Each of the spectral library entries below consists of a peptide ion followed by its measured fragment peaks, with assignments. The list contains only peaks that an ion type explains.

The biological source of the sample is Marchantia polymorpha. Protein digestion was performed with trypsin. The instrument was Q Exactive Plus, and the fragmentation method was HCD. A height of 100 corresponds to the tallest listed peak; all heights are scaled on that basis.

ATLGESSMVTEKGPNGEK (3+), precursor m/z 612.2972
102.055 9 E immonium
104.053 4 M immonium
129.102 29 y1-H2O
130.086 8 y1-NH3
143.118 5 internal LG-CO
145.097 39 a2
147.112 15 y1
155.081 11 b2-H2O
159.076 6 internal GE-CO
171.112 15 internal LG
173.092 35 b2
187.071 11 internal GE
187.144 20 internal TL-CO
197.128 6 internal TL-H2O
201.123 5 internal VT
215.139 8 internal TL
268.165 18 b3-H2O
274.103 4 internal GES
333.176 4 y3
480.241 6 y9++
529.778 6 y10++
544.273 5 y5
595.298 8 y11++
601.293 23 y6
638.810 10 y12++
682.329 34 y13++
729.388 16 y7
737.848 4 y14-H2O++
746.851 15 y14++
766.353 8 y15-H2O++
775.359 100 y15++
822.893 4 y16-H2O++
831.901 37 y16++
858.431 10 y8
942.450 4 y9-NH3
959.476 40 y9
1058.548 17 y10
1363.648 5 y13
Conf.: 0.99

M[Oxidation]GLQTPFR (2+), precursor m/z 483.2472
101.071 7 Q immonium
120.081 27 F immonium
141.065 8 b2-CH4SO
143.117 25 internal GL-CO
171.112 14 internal GL
175.118 40 y1
177.069 15 a2
205.063 49 b2
254.148 24 b3-CH4SO
290.152 11 a3
318.147 49 b3
372.213 4 y6-H2O++
402.212 10 y3-NH3
419.238 61 y3
446.207 4 b4
451.247 55 precursor-CH4SO++
474.239 5 precursor-H2O++
474.730 15 precursor-NH3++
520.286 59 y4
630.336 17 y5-H2O
631.317 21 y5-NH3
648.344 100 y5
761.428 29 y6
818.448 29 y7
Conf.: 0.99

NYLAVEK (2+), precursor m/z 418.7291
102.055 12 E immonium
129.102 42 y1-H2O
130.086 22 y1-NH3
136.075 87 Y immonium
147.113 50 y1
250.118 100 a2
258.145 33 y2-H2O
261.087 8 b2-NH3
276.154 33 y2
278.113 13 b2
284.197 7 internal LAV
375.224 30 y3
391.196 13 b3
446.259 80 y4
559.343 71 y5
722.406 9 y6
Conf.: 0.99

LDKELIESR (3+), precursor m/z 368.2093
102.055 8 E immonium
112.087 8 R-NH3 immonium
158.092 17 y1-NH3
175.119 48 y1
187.095 7 y3-H2O++
201.123 8 a2
244.127 16 y4-NH3++
245.125 9 y2-NH3
262.150 66 y2
357.212 8 b3
371.227 8 internal KEL
373.179 28 y3-H2O
391.192 100 y3
437.753 9 y7++
458.259 9 a4
468.244 11 b4-H2O
486.255 30 b4
495.271 14 y8++
504.276 35 y4
571.344 10 a5
581.328 7 b5-H2O
599.339 27 b5
617.360 29 y5
728.387 10 y6-H2O
746.403 37 y6
Conf.: 0.99

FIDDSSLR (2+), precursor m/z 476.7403
120.081 83 F immonium
158.093 2 y1-NH3
173.128 1 internal SL-CO
175.119 11 y1
201.123 2 internal SL
229.118 2 internal ID
233.164 76 a2
261.159 8 b2
271.176 3 y2-NH3
288.202 2 y2
375.233 2 y3
445.239 1 y4-NH3
462.265 28 y4
577.292 21 y5
674.306 4 y6-H2O
675.295 3 y6-NH3
692.319 100 y6
805.401 15 y7
Conf.: 0.99

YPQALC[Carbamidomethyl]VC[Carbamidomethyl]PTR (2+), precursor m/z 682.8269
101.071 42 Q immonium
136.076 51 Y immonium
175.118 42 y1
233.128 41 a2
261.123 27 b2
297.155 42 internal PQA
373.218 32 y3
389.181 20 b3
410.239 14 internal PQAL
460.216 18 b4
533.248 35 y4
543.763 30 y9-H2O++
573.301 11 b5
592.779 20 y10-NH3++
632.314 21 y5
792.346 66 y6
905.430 74 y7
976.467 100 y8
1104.529 65 y9
Conf.: 0.99